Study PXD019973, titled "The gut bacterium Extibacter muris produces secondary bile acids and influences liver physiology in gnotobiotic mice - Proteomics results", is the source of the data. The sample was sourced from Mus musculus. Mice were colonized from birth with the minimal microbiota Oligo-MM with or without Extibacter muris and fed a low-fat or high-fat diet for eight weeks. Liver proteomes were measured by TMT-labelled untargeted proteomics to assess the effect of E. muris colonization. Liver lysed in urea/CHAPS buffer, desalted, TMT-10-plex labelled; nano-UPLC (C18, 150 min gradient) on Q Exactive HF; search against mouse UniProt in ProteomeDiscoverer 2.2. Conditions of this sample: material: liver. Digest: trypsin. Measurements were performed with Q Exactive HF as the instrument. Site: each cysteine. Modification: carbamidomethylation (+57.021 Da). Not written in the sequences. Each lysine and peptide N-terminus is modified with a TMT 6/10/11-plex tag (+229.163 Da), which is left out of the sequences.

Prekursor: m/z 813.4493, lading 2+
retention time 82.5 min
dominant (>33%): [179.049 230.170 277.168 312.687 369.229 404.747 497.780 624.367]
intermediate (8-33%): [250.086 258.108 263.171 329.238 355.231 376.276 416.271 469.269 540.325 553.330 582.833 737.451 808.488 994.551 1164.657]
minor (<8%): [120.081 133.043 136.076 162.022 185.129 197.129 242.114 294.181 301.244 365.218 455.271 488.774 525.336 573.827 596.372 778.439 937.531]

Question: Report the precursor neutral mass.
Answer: With 1.00728 as the proton mass, (m/z − 1.00728) × 2 = 1624.884 Da.

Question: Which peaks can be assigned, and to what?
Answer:
y1 179.049
y2 250.086
b1 329.238
b2 416.271
b3 553.330
b4 624.367
b5 737.451
b6 808.488
b7 937.531
b7++ 469.269
b8 994.551
b8++ 497.780
b10 1164.657
b10++ 582.833
b8-H2O++ 488.774
b10-H2O++ 573.827
a1 301.244
a3 525.336
a4 596.372
internal-AL 185.129
internal-AEG 258.108
imm. C(cam) 133.043
intact tag 230.170

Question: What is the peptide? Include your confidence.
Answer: VSHALAEGLGVIAC 99%

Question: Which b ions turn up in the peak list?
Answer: b1, b2, b3, b4, b5, b6, b7, b8 and b10.